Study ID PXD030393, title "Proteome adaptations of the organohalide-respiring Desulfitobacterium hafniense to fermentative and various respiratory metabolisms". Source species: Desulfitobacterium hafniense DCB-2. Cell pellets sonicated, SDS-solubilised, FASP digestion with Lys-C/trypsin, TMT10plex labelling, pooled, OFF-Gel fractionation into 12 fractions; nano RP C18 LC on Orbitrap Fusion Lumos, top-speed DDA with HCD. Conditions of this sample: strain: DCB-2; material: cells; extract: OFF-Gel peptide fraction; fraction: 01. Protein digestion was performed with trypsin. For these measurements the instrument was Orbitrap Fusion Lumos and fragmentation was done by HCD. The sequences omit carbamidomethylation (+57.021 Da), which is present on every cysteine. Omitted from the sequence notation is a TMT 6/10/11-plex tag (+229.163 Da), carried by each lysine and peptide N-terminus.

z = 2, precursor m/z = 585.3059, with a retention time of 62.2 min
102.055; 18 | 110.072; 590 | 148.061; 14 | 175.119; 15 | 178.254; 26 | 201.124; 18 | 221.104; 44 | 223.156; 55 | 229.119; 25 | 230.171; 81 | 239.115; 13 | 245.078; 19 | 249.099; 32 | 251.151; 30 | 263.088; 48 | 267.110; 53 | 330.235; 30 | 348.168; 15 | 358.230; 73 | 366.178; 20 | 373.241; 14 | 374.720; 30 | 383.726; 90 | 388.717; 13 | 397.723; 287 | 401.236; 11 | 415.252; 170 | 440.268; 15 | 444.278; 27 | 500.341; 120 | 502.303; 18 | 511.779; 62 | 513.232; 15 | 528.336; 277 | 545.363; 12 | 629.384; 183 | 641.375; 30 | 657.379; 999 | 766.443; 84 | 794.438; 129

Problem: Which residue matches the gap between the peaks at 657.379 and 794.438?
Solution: The observed gap, 137.059, agrees with the residue mass of histidine (H), 137.059.

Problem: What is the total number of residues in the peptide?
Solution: Its length is 8 residues.

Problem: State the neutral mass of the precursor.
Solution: 1168.597 Da, from (m/z − 1.00728) × 2.

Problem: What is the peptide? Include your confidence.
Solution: QGLEHIDE (very high, 99%)

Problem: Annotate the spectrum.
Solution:
ion	m/z
b_4	657.379
H immonium	110.072
b_5^2+	397.723
b_3	528.336
a_4	629.384
b_2	415.252
b_5	794.438
a_3	500.341
a_5	766.443
whole tag	230.171
b_1	358.230
b_7^2+	511.779
HI-28 internal	223.156
EH internal	267.110
y_2	263.088
EH-18 internal	249.099
a_1	330.235
HI internal	251.151
ID internal	229.119
HID internal	366.178
y_2-18	245.078
ID-28 internal	201.124
E immonium	102.055
y_4	513.232
y_1	148.061
b_5-18^2+	388.717
EH-28 internal	239.115

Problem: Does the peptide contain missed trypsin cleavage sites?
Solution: There are none.